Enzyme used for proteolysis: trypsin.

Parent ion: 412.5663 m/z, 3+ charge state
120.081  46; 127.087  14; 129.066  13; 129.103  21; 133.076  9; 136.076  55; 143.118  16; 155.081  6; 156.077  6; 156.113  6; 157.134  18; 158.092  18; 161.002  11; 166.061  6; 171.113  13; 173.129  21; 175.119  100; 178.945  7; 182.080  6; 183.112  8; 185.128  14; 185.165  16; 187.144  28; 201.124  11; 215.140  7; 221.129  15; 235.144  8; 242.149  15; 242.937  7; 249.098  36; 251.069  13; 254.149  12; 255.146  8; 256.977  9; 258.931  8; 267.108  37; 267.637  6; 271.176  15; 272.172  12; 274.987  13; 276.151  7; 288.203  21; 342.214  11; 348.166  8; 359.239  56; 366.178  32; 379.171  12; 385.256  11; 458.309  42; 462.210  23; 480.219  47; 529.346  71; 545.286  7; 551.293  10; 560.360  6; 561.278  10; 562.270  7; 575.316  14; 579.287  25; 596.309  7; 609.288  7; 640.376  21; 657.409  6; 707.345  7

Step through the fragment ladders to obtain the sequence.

In neutral form, the 3+ precursor at m/z 412.5663 has a mass of 1234.677 Da.

Starting from water plus a proton (19.018), the y series reads from the C-terminus:
y1 175.119: +156.101 = R
y2 288.203: +113.084 = L/I
y3 359.239: +71.036 = A
y4 458.309: +99.070 = V
y5 529.346: +71.037 = A
y6 657.409: +128.063 = Q
From the last y ion up to MH+: 578.28 = residues left unassigned

b ladder as read from the N-terminus, with a proton (1.007) as the base:
b2 267.108: +266.101 = maybe E + H; order not shown
b3 366.178: +99.070 = V
b4 480.219: +114.041 = N
b5 579.287: +99.068 = V
b6 707.345: +128.058 = Q

Reading, N- to C-terminus: [266.101]VNVQAVALR (unresolved stretches are given as masses). Leu and Ile weigh the same, so both are written L.

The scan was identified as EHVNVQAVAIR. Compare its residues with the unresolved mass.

266.101: EH, 266.102 by calculation
The peptide's calculated mass is 1234.678 Da.

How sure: very high, 99%
Labelled peaks: 143.118 is int. AV-CO | 157.134 is int. AI-CO | 158.092 is y1-NH3+ | 171.113 is int. AV | 175.119 is y1+ | 185.128 is int. AI | 242.149 is int. AVA | 249.098 is b2-H2O+ | 267.108 is b2+ | 271.176 is y2-NH3+ | 288.203 is y2+ | 342.214 is y3-NH3+ | 348.166 is b3-H2O+ | 359.239 is y3+ | 366.178 is b3+ | 458.309 is y4+ | 462.210 is b4-H2O+ | 480.219 is b4+ | 529.346 is y5+ | 551.293 is a5+ | 561.278 is b5-H2O+ | 579.287 is b5+ | 640.376 is y6-NH3+ | 657.409 is y6+ | 707.345 is b6+